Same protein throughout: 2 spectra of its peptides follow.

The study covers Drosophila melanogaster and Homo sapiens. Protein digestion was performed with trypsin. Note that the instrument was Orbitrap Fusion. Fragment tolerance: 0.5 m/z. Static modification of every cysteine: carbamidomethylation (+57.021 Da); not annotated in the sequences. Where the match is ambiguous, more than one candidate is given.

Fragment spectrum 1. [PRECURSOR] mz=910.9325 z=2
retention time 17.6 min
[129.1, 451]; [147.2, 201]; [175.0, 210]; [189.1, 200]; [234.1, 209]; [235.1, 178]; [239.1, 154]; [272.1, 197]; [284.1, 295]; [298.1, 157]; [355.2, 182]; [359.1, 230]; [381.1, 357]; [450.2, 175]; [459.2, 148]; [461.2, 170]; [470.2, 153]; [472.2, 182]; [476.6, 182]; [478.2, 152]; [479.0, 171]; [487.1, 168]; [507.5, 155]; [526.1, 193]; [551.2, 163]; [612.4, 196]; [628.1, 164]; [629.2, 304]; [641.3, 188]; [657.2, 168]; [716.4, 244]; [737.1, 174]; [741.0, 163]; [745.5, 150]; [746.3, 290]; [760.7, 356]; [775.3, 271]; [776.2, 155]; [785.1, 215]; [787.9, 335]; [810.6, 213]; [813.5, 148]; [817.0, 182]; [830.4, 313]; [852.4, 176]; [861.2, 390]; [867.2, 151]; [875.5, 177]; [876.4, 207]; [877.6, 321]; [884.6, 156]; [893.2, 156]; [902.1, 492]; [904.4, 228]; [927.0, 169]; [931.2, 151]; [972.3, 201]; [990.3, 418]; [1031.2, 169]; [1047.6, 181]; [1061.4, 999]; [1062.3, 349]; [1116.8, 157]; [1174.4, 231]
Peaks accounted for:
147.2,y1 +K
381.1,y3 +PH
628.1,y5 +CS
775.3,y6 +F
876.4,y7 +T
990.3,y8 +N
1061.4,y9 +A
1174.4,y10 +I
760.7,y14²⁺
817.0,y15²⁺ +I
189.1,b2 +ST
359.1,b4 +IG
129.1,y1-H2O
450.2,y4-H2O
629.2,b7-H2O
284.1,y2 or b3-H2O
902.1,prec-H2O²⁺
776.2,y6+i
1062.3,y9+i
Call: STIGSSNIANTFCSPHK (firm, 99%)

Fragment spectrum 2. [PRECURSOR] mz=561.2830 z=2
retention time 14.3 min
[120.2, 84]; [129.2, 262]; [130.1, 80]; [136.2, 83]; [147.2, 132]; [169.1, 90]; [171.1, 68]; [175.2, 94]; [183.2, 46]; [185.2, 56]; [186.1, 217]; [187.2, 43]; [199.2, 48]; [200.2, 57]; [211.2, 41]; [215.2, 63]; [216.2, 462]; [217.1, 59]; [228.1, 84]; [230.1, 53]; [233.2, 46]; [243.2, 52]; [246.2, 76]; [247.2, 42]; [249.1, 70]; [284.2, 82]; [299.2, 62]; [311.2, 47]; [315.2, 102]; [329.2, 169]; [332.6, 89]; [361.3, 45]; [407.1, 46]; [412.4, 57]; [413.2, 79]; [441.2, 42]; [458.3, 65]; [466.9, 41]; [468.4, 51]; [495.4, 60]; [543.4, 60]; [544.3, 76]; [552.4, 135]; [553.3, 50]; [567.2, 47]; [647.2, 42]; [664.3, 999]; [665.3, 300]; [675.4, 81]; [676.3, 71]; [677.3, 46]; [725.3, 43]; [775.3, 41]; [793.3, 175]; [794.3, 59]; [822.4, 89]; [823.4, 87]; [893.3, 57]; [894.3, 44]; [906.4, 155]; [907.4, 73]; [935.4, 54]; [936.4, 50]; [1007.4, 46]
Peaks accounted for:
175.2,y1 +R
567.2,y5
284.2,y5²⁺
664.3,y6 +P
332.6,y6²⁺
793.3,y7 +E
906.4,y8 +L
216.2,b2 +TN
329.2,b3 +L
458.3,b4 +E
775.3,y7-H2O
199.2,b2-NH3
311.2,b3-H2O
441.2,b4-NH3
552.4,prec-H2O²⁺
136.2,Y immonium
665.3,y6+i
794.3,y7+i
907.4,y8+i
Call: TNLEPGTAYR (firm, 99%)

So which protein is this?
Host cell factor (Hcf, Q9V4C8, Drosophila melanogaster).

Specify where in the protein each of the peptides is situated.
TNLEPGTAYR (1307-1316), STIGSSNIANTFCSPHK (1476-1492).

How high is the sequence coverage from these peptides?
2%, that is 27 of 1500 residues.